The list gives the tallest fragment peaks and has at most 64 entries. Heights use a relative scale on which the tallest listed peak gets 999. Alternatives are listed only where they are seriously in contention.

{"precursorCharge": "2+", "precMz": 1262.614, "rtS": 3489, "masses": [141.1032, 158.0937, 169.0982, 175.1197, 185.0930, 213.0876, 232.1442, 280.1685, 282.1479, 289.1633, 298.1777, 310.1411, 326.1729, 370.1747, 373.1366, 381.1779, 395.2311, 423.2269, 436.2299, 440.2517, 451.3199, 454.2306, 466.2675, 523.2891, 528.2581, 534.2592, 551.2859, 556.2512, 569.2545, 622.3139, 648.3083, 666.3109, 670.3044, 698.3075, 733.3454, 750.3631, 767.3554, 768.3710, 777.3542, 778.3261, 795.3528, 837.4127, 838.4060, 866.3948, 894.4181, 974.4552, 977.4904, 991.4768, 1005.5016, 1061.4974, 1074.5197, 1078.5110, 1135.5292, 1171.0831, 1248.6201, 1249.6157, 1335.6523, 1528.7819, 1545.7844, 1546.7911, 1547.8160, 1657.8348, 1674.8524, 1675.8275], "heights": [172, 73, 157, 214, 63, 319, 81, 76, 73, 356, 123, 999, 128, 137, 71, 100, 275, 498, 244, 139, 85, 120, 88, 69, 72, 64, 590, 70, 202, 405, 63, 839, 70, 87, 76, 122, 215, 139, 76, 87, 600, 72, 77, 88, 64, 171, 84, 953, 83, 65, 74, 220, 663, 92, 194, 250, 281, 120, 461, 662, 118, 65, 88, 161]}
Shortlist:
1. (ac)-AAPPDLQDEPLSLGSPGSQWFGGR [0.99]
PTMs: acetylation on the N-terminus
Share of listed intensity explained: 72%
Cleavages seen: 17 of 23
Residues whose order the peaks leave open: A1-A2, P4-D8, P10-L11
Peak labels: 310.1411 -> int PPD, 991.4768 -> y9, 666.3109 -> int PPDLQD, 1135.5292 -> y11, 1546.7911 -> y15+i, 551.2859 -> int PPDLQ, 423.2269 -> int PPDL, 1545.7844 -> y15, 622.3139 -> y5, 289.1633 -> y3, 1335.6523 -> y13, 1249.6157 -> y12+i, 436.2299 -> y4, 1078.5110 -> y10, 175.1197 -> y1, 1248.6201 -> y12, 974.4552 -> y9-NH3, 370.1747 -> int PGSQ, 326.1729 -> int PDL, 298.1777 -> int PLS, 750.3631 -> y6, 454.2306 -> int PDLQ, 1528.7819 -> y15-NH3, 381.1779 -> int APPD, 1674.8524 -> y16, 698.3075 -> int PDLQDE, 232.1442 -> y2, 280.1685 -> int PLS-H2O, 733.3454 -> y6-NH3, 282.1479 -> b3, 158.0937 -> y1-NH3, 837.4127 -> y7, 373.1366 -> int QDE, 556.2512 -> int PGSQW, 1061.4974 -> y10-NH3, 894.4181 -> y8, 185.0930 -> b2

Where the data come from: Sample: Mus musculus. Conditions of this sample: material: medial prefrontal cortex. The proteins underwent trypsin digestion. Spectrometer: Orbitrap Fusion Lumos.